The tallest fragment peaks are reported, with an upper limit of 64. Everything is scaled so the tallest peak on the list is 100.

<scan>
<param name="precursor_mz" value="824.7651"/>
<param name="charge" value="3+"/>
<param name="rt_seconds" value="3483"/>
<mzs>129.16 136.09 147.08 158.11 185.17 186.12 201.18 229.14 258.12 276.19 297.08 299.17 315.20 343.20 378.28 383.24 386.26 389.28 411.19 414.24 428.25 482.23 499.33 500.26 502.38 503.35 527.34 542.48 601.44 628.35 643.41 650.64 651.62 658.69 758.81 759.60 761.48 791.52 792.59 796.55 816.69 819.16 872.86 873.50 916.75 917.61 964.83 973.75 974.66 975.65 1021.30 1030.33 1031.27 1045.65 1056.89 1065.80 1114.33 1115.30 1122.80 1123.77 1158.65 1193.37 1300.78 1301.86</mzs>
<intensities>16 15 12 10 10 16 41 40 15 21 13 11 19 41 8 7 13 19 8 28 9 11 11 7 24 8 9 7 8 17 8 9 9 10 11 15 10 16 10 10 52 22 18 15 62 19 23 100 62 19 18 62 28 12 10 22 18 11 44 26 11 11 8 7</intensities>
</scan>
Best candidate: VENALNSIDSESNQEKLVLIEK
ID confidence: 0.99
PTMs: none; Elemental formula: C105H178N28O40; Matched intensity: 57%; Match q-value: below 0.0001; Source protein: Protein Shroom4 (Shroom4, Q1W617); Protein's organism: Mus musculus
Labelled peaks: 129.16 is y1-H2O | 147.08 is y1 | 201.18 is a2 | 229.14 is b2 | 276.19 is y2 | 315.20 is a3 | 343.20 is b3 | 386.26 is a4 | 389.28 is y3 | 414.24 is b4 | 499.33 is a5 | 502.38 is y4 | 503.35 is y4 13C | 527.34 is b5 | 601.44 is y5 | 758.81 is y13 2+ | 816.69 is y14 2+ | 819.16 is p-H2O 3+ | 872.86 is y15 2+ | 916.75 is y16 2+ | 973.75 is y17 2+ | 1030.33 is y18 2+ | 1065.80 is y19 2+ | 1122.80 is y20 2+ | 1300.78 is y11 | 1301.86 is y11 13C

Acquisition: The sample was taken from Mus musculus. Experimental condition: strain: TX1072 female embryonic stem cell line or derived clone; material: embryonic stem cell nuclear extract; extract: anti-FLAG immunoprecipitation, on-bead digest. Proteolysis was carried out with trypsin. The measurements used Orbitrap Fusion as the mass spectrometer and HCD for fragmentation. Fragment masses are of low resolution, good to about 0.5 m/z.